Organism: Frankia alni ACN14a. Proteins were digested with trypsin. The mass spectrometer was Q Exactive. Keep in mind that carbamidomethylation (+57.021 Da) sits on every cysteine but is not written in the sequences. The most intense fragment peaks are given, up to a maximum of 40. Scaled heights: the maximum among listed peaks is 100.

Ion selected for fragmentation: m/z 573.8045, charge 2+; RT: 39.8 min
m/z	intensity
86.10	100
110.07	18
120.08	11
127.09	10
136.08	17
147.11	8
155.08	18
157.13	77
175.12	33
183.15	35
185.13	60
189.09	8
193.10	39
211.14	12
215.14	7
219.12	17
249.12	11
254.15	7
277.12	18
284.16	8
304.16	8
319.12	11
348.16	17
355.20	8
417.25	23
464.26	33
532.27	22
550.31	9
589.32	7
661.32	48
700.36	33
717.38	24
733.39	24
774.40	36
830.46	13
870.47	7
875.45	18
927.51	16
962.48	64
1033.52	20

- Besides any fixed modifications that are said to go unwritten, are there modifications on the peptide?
  No, there is none to report.

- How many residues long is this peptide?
  Peptide length = 10 residues.

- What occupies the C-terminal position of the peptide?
  It is arginine (R).

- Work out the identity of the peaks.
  {"86.10": "imm L/I", "157.13": "a2", "175.12": "y1", "185.13": "b2", "189.09": "int. ST", "215.14": "int. TL", "254.15": "b3-H2O", "304.16": "y2", "355.20": "b4-H2O", "417.25": "y3", "532.27": "y4", "661.32": "y5", "774.40": "y6", "875.45": "y7", "962.48": "y8", "1033.52": "y9"}

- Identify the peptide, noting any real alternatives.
  LASTLEDLER [0.99]
Probable co-eluting peptide: GYPIQELAEK/2 at m/z 574.30, with y1 147.11, y5 589.32, y6 717.38, y7 830.46, y8 927.51